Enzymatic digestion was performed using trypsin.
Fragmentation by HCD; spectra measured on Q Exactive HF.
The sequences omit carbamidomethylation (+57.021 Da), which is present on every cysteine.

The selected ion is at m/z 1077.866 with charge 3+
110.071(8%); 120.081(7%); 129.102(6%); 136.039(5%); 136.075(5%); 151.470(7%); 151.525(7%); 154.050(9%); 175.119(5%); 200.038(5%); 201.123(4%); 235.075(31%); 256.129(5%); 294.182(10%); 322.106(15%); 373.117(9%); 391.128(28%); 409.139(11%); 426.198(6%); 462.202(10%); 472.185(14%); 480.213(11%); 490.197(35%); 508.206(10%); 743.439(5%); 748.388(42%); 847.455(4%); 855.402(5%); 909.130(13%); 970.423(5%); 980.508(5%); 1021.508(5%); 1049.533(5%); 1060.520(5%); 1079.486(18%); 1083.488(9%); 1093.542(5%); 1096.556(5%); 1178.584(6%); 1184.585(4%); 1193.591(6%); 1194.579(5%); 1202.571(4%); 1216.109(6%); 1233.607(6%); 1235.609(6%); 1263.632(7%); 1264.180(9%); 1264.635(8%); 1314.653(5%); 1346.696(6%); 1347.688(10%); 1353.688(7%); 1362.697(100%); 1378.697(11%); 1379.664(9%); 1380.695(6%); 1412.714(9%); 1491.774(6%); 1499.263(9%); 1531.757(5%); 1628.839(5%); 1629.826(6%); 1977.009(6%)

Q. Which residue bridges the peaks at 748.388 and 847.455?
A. The residue matching the gap of 99.067 is valine (V), residue mass 99.068.

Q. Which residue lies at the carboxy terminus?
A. Lysine (K).

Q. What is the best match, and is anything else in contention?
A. SM[Oxidation]SSVPTGLEEEVLQHIGQTASSVPLEDFK
Confidence: very strong, 99%

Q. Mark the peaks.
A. Imm-H at 110.07; Imm-F at 120.08; y1-H2O at 129.10; b2 at 235.08; internal PTG at 256.13; y2 at 294.18; b3 at 322.11; b4-H2O at 391.13; b4 at 409.14; a5 at 480.21; b5-H2O at 490.20; b5 at 508.21; y6 at 748.39; y7 at 847.46; y9 at 1021.51; y19^2 at 1049.53; y21^2 at 1178.58; y11 at 1193.59; b24-H2O^2 at 1233.61; y23^2 at 1263.63; b26^2 at 1347.69; y25-H2O^2 at 1353.69; y25^2 at 1362.70; y13 at 1378.70; y14 at 1491.77; y28^2 at 1499.26; y15 at 1628.84

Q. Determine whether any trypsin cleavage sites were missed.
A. None were missed.